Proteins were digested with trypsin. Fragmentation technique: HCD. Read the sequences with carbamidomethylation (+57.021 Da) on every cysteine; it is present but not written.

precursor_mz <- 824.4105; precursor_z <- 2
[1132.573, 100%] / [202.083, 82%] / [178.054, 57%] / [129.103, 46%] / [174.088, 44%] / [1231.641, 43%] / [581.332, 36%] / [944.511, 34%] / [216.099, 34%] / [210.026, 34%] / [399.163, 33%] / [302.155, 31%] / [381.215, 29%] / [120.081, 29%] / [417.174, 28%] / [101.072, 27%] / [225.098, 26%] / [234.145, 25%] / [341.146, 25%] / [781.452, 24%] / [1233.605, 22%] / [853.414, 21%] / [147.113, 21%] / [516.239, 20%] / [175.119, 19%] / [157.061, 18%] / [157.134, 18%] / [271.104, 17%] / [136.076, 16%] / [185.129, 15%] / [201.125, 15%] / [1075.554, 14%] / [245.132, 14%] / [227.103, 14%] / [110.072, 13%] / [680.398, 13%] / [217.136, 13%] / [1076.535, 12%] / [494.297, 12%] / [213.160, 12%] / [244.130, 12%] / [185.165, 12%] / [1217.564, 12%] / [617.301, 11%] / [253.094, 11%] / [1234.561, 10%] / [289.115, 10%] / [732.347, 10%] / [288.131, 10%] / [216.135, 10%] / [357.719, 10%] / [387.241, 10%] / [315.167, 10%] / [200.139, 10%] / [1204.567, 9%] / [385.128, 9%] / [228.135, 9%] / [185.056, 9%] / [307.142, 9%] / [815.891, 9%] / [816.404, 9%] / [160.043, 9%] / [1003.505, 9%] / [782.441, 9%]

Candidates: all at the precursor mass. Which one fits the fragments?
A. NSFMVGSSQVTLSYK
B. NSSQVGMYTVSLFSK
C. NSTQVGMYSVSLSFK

Chosen: B (NSSQVGMYTVSLFSK). A count of matched b and y ions gives 2 for A, 15 for B and 6 for C.

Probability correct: 0.99
Labelled peaks: 101.072 Imm-Q, 120.081 Imm-F, 129.103 y(1)-H2O, 136.076 Imm-Y, 147.113 y(1), 174.088 a(2), 185.056 b(2)-NH3, 200.139 internal-QV-CO, 201.125 internal-TV, 202.083 b(2), 216.099 internal-SQ, 216.135 y(2)-H2O, 228.135 internal-QV, 234.145 y(2), 271.104 b(3)-H2O, 289.115 b(3), 315.167 internal-SQV, 381.215 y(3), 399.163 b(4)-H2O, 417.174 b(4), 494.297 y(4), 516.239 b(5), 581.332 y(5), 680.398 y(6), 781.452 y(7), 815.891 parent-NH3^2, 944.511 y(8), 1075.554 y(9), 1132.573 y(10), 1231.641 y(11)